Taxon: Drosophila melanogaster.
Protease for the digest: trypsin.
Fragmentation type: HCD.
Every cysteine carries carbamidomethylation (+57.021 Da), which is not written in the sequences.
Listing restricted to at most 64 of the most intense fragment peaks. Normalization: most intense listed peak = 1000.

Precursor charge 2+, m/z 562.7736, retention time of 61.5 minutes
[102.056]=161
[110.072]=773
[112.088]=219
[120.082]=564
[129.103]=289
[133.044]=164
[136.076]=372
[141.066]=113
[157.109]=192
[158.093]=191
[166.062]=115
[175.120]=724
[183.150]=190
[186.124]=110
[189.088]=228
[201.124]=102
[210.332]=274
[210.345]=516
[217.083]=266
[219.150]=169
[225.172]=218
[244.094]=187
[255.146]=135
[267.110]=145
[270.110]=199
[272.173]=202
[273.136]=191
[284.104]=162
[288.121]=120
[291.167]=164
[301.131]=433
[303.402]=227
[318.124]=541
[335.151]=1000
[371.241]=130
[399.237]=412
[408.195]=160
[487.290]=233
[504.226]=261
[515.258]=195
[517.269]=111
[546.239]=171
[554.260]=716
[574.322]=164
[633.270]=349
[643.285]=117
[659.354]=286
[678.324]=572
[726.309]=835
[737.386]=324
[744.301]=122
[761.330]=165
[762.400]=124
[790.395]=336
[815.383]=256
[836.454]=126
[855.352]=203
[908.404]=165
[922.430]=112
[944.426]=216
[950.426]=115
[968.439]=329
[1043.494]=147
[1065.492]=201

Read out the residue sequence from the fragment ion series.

Neutral mass 1123.533 Da (precursor m/z 562.7736, 2+).

We read the y series from the C-terminus, starting from water plus a proton (19.018):
y1 175.120: +156.102 = R
y2 335.151: +160.031 = C(+57.02)
y 726.309: +391.158 = a gap, not read here
y 855.352: +129.043 = E
y 968.439: +113.087 = L/I
Whole peptide (MH+) minus the last y ion: 156.10 = R

b ladder (N-terminus first), start = proton (1.007):
b 399.237: +398.230 = a gap, not read here
b 659.354: +260.117 = possibly L/I + M(+15.99), or P + Y (order not shown)
b 790.395: +131.041 = M
b 950.426: +160.031 = C(+57.02)
How far from the last b ion to MH+ minus water? 156.10 = R

The steps fix RLE[gap 260.117]MCR, where a mass stands for residues that they leave open. L = Leu or Ile.

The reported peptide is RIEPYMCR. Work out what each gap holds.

The gap of 260.117 is PY, calculated 260.116.
The peptide's calculated mass is 1123.527 Da.

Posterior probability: 99%
Fragment assignments: 102.056: imm. E, 112.088: imm. R-NH3, 133.044: imm. C(cam), 136.076: imm. Y, 157.109: y1-H2O, 158.093: y1-NH3, 175.120: y1, 318.124: y2-NH3, 335.151: y2, 371.241: a3, 399.237: b3, 554.260: precursor-NH3++, 659.354: b5, 726.309: y5, 762.400: a6, 790.395: b6, 855.352: y6, 922.430: a7, 950.426: b7, 968.439: y7